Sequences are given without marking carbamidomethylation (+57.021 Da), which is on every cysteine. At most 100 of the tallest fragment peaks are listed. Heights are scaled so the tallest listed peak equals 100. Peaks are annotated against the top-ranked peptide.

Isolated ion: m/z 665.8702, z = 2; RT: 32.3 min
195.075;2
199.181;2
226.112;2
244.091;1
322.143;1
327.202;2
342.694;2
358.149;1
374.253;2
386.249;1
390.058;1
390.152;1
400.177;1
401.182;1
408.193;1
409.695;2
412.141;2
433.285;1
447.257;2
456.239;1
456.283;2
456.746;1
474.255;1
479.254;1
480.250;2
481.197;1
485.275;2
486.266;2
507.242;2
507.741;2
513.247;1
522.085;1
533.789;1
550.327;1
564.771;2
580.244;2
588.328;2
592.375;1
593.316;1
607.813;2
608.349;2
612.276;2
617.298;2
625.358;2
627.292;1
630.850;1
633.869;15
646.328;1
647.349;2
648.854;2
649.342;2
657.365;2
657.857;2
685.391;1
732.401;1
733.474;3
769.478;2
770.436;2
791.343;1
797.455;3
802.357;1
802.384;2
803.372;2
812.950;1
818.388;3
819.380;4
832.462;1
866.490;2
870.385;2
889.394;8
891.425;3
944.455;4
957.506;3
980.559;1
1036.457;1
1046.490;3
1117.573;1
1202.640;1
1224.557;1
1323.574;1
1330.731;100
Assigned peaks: 647.349 (y5), 474.255 (b4), 342.694 (b6(2+) +PI), 797.455 (b7 +L), 957.506 (b8 +C), 479.254 (b8(2+)), 456.239 (b4-H2O), 733.474 (b7-CH4SO), 769.478 (a7), 633.869 (parent-CH4SO(2+)), 657.365 (parent-NH3(2+)), 1330.731 (parent)
Candidate: M(+15.99)GLRPILCINK
Chance of being right: 0.90
Mods: oxidation on M1; Calculated monoisotopic mass: 1329.7261 Da; Precursor error: -0.2 ppm; Matched intensity: 53%; Backbone bonds with an ion: 4 of 10; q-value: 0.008

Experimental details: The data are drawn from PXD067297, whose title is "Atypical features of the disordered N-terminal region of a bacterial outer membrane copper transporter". Taxon: Caulobacter vibrioides NA1000. Sample details: strain: NA1000; medium: PYE. Digestion of the proteins employed trypsin. Instrument used: timsTOF Pro.